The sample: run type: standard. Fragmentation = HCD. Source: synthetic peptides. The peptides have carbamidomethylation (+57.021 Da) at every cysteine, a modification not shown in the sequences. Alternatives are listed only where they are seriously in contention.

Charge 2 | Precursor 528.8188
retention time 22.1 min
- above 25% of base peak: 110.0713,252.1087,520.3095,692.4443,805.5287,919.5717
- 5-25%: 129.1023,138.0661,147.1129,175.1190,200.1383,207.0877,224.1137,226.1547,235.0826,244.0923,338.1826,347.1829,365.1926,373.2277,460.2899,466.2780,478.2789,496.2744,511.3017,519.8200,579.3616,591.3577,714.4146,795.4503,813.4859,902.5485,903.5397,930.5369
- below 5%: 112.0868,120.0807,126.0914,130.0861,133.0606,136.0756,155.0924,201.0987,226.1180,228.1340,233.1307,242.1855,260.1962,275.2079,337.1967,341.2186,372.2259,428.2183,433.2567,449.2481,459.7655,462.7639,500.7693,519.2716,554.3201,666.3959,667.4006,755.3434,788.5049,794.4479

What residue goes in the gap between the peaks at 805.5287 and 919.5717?
A difference of 114.0430 is observed; it matches asparagine (N), residue mass 114.0429.

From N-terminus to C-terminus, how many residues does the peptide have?
It has 8 residues.

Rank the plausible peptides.
HNILLKYR
Certainty: very high

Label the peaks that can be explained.
imm(H) = 110.0713; imm(R-NH3) = 112.0868; imm(Y) = 136.0756; y1 = 175.1190; int. NI-CO = 200.1383; a2 = 224.1137; int. NI = 228.1340; b2-NH3 = 235.0826; int. LK = 242.1855; b2 = 252.1087; a3 = 337.1967; y2 = 338.1826; int. NIL = 341.2186; b3-H2O = 347.1829; b3 = 365.1926; y3-NH3 = 449.2481; y7²⁺ = 460.2899; y3 = 466.2780; b4 = 478.2789; precursor-NH3²⁺ = 520.3095; y4 = 579.3616; b5 = 591.3577; y5 = 692.4443; y6-NH3 = 788.5049; y6 = 805.5287; y7-NH3 = 902.5485; y7 = 919.5717

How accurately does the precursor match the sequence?
The calculated m/z is 528.8193, so the error is -0.9 ppm.

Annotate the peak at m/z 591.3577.
Ion b5 is the peak at m/z 591.3577: the first 5 residues (HNILL), charge 1+.